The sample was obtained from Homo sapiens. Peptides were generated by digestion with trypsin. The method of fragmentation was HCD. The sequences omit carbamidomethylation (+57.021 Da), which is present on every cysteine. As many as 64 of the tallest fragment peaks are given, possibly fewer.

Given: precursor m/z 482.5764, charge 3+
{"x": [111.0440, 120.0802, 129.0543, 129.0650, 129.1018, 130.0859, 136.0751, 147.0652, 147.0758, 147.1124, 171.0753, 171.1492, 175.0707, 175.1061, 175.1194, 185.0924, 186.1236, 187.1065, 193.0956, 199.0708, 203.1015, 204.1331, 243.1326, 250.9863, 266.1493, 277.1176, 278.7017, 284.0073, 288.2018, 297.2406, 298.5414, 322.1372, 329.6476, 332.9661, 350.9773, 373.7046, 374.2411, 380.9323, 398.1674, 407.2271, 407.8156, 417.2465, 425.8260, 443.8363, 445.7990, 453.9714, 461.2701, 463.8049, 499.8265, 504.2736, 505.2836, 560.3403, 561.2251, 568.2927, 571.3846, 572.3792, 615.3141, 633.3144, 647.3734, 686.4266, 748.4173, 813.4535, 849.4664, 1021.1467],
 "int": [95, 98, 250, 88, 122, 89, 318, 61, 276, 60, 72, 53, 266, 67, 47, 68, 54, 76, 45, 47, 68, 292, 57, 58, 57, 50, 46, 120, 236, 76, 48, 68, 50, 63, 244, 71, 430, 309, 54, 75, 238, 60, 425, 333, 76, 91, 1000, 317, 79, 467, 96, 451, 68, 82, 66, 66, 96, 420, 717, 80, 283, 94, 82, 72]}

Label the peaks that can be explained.
- y1, 147.1124
- y2, 204.1331
- y4, 374.2411
- y5, 461.2701
- y6, 560.3403
- y7, 647.3734
- y8, 748.4173
- y9, 849.4664
- b2, 175.0707
- y1-18, 129.1018
- y1-17, 130.0859
- y2-18, 186.1236
- y2-17, 187.1065
- a2, 147.0758
- int TT-28, 175.1061
- int TT-18, 185.0924
- int TT, 203.1015
- int TGY, 322.1372
- immonium Y, 136.0751

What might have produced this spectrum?
SSTTGYTTSVSGLGK
Certainty: confident, 99%

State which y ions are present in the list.
y1, y2, y4, y5, y6, y7, y8 and y9.